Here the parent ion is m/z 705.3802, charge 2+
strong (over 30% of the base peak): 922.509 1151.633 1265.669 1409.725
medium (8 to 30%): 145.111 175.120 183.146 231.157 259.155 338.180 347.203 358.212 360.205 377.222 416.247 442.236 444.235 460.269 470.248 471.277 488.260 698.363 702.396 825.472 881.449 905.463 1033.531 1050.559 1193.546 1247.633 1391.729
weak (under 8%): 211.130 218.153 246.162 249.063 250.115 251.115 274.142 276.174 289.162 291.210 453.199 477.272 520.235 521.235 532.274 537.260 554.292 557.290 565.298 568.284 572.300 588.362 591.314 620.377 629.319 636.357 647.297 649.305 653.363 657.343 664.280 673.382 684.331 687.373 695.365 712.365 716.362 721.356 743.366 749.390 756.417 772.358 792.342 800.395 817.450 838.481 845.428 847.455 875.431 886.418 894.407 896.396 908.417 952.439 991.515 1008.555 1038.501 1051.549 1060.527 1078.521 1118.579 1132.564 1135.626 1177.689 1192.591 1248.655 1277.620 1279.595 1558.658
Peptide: [iTRAQ4plex]-NTQPIFINYR
Confidence in the match: very strong, 99%
Runners-up: none
Modifications: an iTRAQ 4-plex tag on the N-terminus; Formula: C62[13C]3H100N17[15N]O17; Mass error: -9.0 ppm; Share of listed intensity explained: 35%; Bond coverage: 8 of 9; Source protein: Amidophosphoribosyltransferase (purF, A0A2W1KBK3); Position in protein: 102-111; Organism: Acidithiobacillus ferrooxidans; Precursor neutral mass: 1408.746 Da; Stretches of unproven order: I7-N8
Peak labels:
ion	m/z
y1	175.120
y2	338.180
y4	565.298
y5	712.365
y6	825.472
y7	922.509
y8	1050.559
y9	1151.633
b1	259.155
b2	360.205
b3	488.260
y5-NH3	695.365
y8-NH3	1033.531
b3-H2O	470.248
b4-NH3	568.284
a1	231.157
a3	460.269
int(PIF)	358.212
intact tag	145.111

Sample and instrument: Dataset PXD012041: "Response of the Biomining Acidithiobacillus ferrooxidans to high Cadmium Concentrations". The origin of the sample is Acidithiobacillus ferrooxidans ATCC 53993. The sample: strain: ATCC 53993; material: cells; itraq mix: control (114), adapted to 100 mM CdSO4 (115), 60 min shock in 75 mM CdSO4 (116). Peptides were generated by digestion with trypsin. The data come from TripleTOF 5600.